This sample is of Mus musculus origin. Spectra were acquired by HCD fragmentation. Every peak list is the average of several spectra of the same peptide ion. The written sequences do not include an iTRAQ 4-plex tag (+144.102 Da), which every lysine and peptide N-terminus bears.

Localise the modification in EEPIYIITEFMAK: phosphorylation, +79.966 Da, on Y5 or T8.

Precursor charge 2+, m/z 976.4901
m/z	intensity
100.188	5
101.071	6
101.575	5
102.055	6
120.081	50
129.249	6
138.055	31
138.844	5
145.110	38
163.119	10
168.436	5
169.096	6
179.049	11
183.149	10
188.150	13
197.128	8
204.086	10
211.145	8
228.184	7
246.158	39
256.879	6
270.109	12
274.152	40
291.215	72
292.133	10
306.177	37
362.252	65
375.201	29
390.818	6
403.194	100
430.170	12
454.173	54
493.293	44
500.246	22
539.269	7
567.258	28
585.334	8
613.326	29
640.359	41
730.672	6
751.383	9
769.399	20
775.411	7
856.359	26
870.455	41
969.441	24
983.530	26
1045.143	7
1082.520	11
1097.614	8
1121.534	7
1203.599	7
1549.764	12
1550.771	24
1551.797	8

A fit to b5 at 856.359, y6 at 870.455 and y7 at 983.530 is obtained with Y5 and not with T8. With the modification at Y5, the peptide reads EEPIY[Phospho]IITEFMAK.

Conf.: 99%
Interpreted peaks:
b2	403.19
y1	291.22
y2	362.25
int PIY[Phospho]	454.17
imm(F)	120.08
y3	493.29
y6	870.46
y4	640.36
b1	274.15
a1	246.16
whole tag	145.11
a2	375.20
b4	613.33
int PIY[Phospho]I	567.26
y7	983.53
b5	856.36
b6	969.44
b3	500.25
y5	769.40
y11	1549.76
b7	1082.52
int PI-28	183.15
y5-18	751.38
int PI	211.15
a4	585.33
imm(E)	102.06